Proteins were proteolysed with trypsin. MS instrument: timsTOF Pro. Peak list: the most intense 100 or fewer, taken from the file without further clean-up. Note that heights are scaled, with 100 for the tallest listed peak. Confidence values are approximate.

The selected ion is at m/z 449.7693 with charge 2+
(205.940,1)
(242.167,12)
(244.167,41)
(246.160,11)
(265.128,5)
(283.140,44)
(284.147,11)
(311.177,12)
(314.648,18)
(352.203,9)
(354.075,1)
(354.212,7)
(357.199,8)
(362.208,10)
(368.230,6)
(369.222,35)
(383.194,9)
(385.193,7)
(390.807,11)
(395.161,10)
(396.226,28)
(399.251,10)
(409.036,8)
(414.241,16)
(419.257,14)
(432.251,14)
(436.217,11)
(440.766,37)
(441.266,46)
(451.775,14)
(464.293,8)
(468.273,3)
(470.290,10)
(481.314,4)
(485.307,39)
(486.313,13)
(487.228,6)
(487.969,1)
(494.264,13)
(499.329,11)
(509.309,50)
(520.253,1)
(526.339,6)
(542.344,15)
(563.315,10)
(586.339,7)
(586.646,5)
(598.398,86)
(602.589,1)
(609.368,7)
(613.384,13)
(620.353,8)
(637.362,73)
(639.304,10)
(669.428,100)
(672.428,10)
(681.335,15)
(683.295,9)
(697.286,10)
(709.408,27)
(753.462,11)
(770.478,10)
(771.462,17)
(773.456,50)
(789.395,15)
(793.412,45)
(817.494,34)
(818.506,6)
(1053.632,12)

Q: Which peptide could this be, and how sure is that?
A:
#1 QTAIIQPK 99%

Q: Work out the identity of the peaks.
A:
- y(2), 244.167
- b(3)-H2O, 283.140
- y(3)-H2O, 354.212
- b(4)-H2O, 396.226
- b(4), 414.241
- parent-H2O 2+, 440.766
- parent-NH3 2+, 441.266
- y(4)-NH3, 468.273
- y(4), 485.307
- y(4) M+1, 486.313
- b(5)-H2O, 509.309
- y(5), 598.398
- b(6)-H2O, 637.362
- y(6), 669.428
- y(7)-NH3, 753.462
- y(7), 770.478

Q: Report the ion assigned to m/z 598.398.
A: m/z 598.398 = y(5); the last 5 residues (IIQPK), charge 1+.

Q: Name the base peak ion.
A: What appears at m/z 669.428 is y(6), namely the last 6 residues (AIIQPK), charge 1+.

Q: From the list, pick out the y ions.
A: y2, y4, y5, y6 and y7.

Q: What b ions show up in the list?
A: b4.